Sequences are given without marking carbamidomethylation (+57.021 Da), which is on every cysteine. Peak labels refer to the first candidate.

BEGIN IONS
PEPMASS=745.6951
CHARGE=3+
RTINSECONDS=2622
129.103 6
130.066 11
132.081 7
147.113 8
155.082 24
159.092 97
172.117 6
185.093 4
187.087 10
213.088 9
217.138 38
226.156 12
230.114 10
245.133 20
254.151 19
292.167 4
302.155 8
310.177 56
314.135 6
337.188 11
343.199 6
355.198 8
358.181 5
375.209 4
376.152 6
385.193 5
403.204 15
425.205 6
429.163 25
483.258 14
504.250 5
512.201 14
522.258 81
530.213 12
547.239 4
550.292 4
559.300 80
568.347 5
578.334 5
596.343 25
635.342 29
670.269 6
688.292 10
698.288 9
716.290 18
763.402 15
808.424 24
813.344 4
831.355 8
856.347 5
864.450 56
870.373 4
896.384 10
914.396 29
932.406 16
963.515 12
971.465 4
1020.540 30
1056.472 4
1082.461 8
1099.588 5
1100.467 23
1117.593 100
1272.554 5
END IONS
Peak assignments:
mz,ion
129.103,y1-18
147.113,y1
155.082,int PG
159.092,Imm-W
185.093,int PS
213.088,int PD
217.138,a2
230.114,int TQ
245.133,b2
254.151,int PGV
292.167,y2-18
302.155,b3
310.177,y2
314.135,int PSE
343.199,int TQL
355.198,int PGVT
375.209,a4
376.152,int PDY
385.193,b4-18
403.204,b4
425.205,y3
429.163,int PSED
483.258,int PGVTQ
504.250,y4-18
522.258,y4
530.213,int PSEDT
550.292,y10-18^2
559.300,y10^2
596.343,int PGVTQL
635.342,y5
716.290,int PSEDTW
763.402,y6
813.344,b8-18
831.355,b8
864.450,y7
914.396,b9-18
932.406,b9
963.515,y8
1020.540,y9
1099.588,y10-18
1100.467,b10-18
1117.593,y10
1272.554,b12
Shortlist:
1) MLGTPSEDTWPGVTQLPDYK (99%)
Formula: C100H151N23O33S
Calculated monoisotopic mass: 2234.0565 Da
Mass error: +3.1 ppm
Intensity explained: 85%
Protein: Cyclin-dependent kinase 3 (CDK3, Q00526)
Protein's organism: Homo sapiens

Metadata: Taxonomy: Homo sapiens. Protease used: trypsin. Fragmentation technique: HCD.